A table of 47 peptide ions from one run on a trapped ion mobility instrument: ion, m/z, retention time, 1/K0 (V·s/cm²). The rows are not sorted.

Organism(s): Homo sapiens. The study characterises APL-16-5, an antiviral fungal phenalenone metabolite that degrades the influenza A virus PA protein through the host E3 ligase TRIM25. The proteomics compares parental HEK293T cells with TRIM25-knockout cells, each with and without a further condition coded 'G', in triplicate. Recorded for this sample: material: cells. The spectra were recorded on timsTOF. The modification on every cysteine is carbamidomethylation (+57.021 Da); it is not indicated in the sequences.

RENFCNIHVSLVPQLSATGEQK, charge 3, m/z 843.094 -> 1/K0 0.975, RT 52.9 min
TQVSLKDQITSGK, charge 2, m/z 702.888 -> 1/K0 1.029, RT 20.8 min
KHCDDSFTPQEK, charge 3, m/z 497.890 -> 1/K0 0.792, RT 7.9 min
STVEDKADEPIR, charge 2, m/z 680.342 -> 1/K0 0.991, RT 12.0 min
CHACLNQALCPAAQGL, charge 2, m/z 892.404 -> 1/K0 1.101, RT 47.1 min
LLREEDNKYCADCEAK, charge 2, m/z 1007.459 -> 1/K0 1.152, RT 12.3 min
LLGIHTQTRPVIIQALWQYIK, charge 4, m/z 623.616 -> 1/K0 0.947, RT 81.8 min
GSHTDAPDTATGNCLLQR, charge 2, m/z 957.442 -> 1/K0 1.158, RT 24.6 min
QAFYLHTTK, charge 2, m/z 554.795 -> 1/K0 0.917, RT 21.3 min
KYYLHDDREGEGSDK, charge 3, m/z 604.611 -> 1/K0 0.837, RT 7.7 min
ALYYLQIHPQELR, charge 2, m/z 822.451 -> 1/K0 1.144, RT 55.3 min
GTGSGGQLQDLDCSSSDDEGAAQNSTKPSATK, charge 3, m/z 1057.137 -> 1/K0 1.080, RT 22.3 min
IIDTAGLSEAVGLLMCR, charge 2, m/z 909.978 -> 1/K0 1.149, RT 86.8 min
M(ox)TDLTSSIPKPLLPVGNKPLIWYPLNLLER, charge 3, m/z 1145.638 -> 1/K0 1.231, RT 88.1 min
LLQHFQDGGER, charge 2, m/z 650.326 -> 1/K0 0.972, RT 16.5 min
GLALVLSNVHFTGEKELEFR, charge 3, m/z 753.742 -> 1/K0 1.010, RT 69.9 min
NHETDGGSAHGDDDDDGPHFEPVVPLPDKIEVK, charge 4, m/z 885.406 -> 1/K0 1.073, RT 53.4 min
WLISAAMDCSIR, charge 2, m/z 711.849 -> 1/K0 0.998, RT 66.4 min
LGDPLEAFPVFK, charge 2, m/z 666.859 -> 1/K0 0.945, RT 81.1 min
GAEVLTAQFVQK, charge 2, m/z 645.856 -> 1/K0 0.985, RT 44.4 min
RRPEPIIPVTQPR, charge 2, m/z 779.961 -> 1/K0 1.067, RT 25.3 min
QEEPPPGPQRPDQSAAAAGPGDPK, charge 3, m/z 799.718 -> 1/K0 0.937, RT 17.0 min
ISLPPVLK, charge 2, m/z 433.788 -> 1/K0 0.783, RT 56.2 min
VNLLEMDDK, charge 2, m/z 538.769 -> 1/K0 0.876, RT 44.0 min
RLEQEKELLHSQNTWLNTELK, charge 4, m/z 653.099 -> 1/K0 0.876, RT 45.8 min
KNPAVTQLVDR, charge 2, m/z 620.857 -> 1/K0 0.937, RT 23.1 min
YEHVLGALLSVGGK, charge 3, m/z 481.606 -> 1/K0 0.790, RT 56.3 min
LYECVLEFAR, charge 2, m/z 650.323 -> 1/K0 0.967, RT 62.4 min
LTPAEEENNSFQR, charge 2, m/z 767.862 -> 1/K0 1.028, RT 21.5 min
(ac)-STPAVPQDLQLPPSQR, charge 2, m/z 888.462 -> 1/K0 1.110, RT 58.4 min
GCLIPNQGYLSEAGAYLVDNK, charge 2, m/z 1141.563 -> 1/K0 1.263, RT 75.4 min
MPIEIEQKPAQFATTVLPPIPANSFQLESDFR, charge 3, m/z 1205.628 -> 1/K0 1.142, RT 84.0 min
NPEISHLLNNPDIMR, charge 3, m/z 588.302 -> 1/K0 0.905, RT 53.8 min
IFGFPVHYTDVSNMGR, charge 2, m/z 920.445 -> 1/K0 1.139, RT 64.5 min
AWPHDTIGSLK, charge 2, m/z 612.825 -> 1/K0 0.974, RT 34.6 min
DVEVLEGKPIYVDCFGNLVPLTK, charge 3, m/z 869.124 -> 1/K0 1.009, RT 80.4 min
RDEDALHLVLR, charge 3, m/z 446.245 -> 1/K0 0.778, RT 40.1 min
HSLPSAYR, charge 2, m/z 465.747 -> 1/K0 0.852, RT 10.4 min
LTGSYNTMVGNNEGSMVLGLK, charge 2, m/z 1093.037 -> 1/K0 1.224, RT 62.2 min
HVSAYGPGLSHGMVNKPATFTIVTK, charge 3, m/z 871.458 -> 1/K0 1.087, RT 41.1 min
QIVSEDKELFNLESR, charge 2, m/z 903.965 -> 1/K0 1.142, RT 48.5 min
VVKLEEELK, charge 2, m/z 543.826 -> 1/K0 0.916, RT 25.0 min
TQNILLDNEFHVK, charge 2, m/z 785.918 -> 1/K0 1.104, RT 49.6 min
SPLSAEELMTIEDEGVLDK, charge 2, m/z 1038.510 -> 1/K0 1.203, RT 75.1 min
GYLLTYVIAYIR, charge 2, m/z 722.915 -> 1/K0 1.018, RT 88.7 min
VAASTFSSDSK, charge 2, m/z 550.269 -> 1/K0 0.862, RT 12.5 min
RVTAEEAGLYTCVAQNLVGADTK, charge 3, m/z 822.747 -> 1/K0 0.940, RT 61.4 min